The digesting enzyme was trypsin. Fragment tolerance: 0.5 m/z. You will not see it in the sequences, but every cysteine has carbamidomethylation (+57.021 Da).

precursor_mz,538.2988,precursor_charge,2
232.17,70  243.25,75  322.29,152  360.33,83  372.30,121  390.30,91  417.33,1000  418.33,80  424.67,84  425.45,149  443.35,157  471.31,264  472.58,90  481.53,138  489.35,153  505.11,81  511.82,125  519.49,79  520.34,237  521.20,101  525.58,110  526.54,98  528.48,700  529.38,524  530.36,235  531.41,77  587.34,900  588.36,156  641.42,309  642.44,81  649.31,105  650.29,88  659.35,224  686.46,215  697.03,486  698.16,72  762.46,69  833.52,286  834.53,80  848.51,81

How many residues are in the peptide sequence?
Number of residues: 10.

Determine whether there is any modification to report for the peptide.
Negative.

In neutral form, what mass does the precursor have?
Using (m/z − 1.00728) × 2, the mass is 1074.583 Da.

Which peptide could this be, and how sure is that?
EIFVGLGQGR - firm, 99%

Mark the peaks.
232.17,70 [y2]  243.25,75 [b2]  322.29,152 [none]  360.33,83 [y3]  372.30,121 [b3-H2O]  390.30,91 [b3]  417.33,1000 [y4]  418.33,80 [y4 iso1]  424.67,84 [none]  425.45,149 [none]  443.35,157 [none]  471.31,264 [b4-H2O]  472.58,90 [none]  481.53,138 [none]  489.35,153 [b4]  505.11,81 [none]  511.82,125 [none]  519.49,79 [none]  520.34,237 [none]  521.20,101 [none]  525.58,110 [none]  526.54,98 [none]  528.48,700 [none]  529.38,524 [none]  530.36,235 [y5]  531.41,77 [y5 iso1]  587.34,900 [y6]  588.36,156 [y6 iso1]  641.42,309 [b6-H2O]  642.44,81 [b6-H2O iso1]  649.31,105 [none]  650.29,88 [none]  659.35,224 [b6]  686.46,215 [y7]  697.03,486 [none]  698.16,72 [none]  762.46,69 [none]  833.52,286 [y8]  834.53,80 [y8 iso1]  848.51,81 [none]

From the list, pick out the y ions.
y2, y3, y4, y5, y6, y7 and y8.

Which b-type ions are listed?
b2, b3, b4 and b6.

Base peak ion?
The peak at m/z 417.33 belongs to y4, i.e. the last 4 residues (GQGR), charge 1+.